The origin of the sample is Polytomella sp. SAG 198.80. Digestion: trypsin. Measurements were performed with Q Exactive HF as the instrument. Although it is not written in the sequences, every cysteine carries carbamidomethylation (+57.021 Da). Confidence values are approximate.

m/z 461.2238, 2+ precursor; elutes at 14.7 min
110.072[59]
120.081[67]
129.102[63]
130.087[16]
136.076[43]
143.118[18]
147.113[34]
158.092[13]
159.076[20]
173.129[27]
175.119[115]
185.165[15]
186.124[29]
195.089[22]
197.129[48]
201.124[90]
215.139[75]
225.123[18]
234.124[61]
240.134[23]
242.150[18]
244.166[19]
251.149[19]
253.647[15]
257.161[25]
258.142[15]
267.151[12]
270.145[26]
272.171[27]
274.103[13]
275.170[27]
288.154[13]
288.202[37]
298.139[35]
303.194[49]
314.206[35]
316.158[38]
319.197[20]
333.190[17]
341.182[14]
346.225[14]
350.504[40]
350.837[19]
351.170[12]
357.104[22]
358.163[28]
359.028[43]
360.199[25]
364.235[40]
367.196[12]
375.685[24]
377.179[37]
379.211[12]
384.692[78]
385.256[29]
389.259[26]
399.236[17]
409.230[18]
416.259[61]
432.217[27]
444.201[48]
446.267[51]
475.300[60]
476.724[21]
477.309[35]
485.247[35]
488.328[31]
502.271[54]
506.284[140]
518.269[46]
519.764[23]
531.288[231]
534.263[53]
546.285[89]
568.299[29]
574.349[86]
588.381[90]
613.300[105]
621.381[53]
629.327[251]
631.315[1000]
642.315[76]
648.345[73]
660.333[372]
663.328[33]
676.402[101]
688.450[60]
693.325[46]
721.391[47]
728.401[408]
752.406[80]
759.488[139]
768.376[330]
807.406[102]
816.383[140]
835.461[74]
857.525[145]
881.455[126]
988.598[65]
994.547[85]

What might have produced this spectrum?
NFEDQIR
Probability correct: 99%

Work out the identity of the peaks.
y5 (660.333); y4 (531.288); y1 (175.119); y6 (807.406); y5-H2O (642.315); imm F (120.081); a2 (234.124); y3 (416.259); y2 (288.202); y3-NH3 (399.236); y1-NH3 (158.092)
Likely interfering peptide: ADSLLLHPSNASR (3+, m/z 460.91): b3 (274.103); y3 (333.190); y5 (534.263); y6 (631.315); y7 (768.376); y8 (881.455); y9 (994.547)